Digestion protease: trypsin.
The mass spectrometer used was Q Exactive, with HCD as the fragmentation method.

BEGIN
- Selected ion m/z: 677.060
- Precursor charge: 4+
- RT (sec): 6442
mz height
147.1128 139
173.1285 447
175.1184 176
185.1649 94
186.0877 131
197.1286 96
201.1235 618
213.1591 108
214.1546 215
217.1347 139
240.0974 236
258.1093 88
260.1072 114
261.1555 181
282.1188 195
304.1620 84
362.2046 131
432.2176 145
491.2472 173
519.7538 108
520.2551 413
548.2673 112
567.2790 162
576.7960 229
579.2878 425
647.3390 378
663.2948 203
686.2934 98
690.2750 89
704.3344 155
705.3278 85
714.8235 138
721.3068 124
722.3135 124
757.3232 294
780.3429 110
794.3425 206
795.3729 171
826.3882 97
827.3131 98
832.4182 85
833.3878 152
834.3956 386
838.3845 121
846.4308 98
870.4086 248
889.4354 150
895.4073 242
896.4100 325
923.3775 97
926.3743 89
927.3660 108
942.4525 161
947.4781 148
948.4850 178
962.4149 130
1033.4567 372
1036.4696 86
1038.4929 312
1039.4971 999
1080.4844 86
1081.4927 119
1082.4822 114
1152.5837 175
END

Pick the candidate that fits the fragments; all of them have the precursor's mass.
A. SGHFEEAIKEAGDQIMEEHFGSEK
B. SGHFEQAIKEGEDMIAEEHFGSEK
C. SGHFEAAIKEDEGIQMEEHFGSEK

The answer is B, SGHFEQAIKEGEDMIAEEHFGSEK. b and y ions with a match: 6 for A, 12 for B and 6 for C.

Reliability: very high, 99%
Fragment assignments: 147.1128 -> y1 | 282.1188 -> b3 | 491.2472 -> b9-NH3++ | 567.2790 -> y5 | 686.2934 -> b6 | 704.3344 -> y6 | 714.8235 -> b13++ | 757.3232 -> b7 | 780.3429 -> b14++ | 833.3878 -> y7 | 870.4086 -> b8 | 962.4149 -> y8 | 1033.4567 -> y9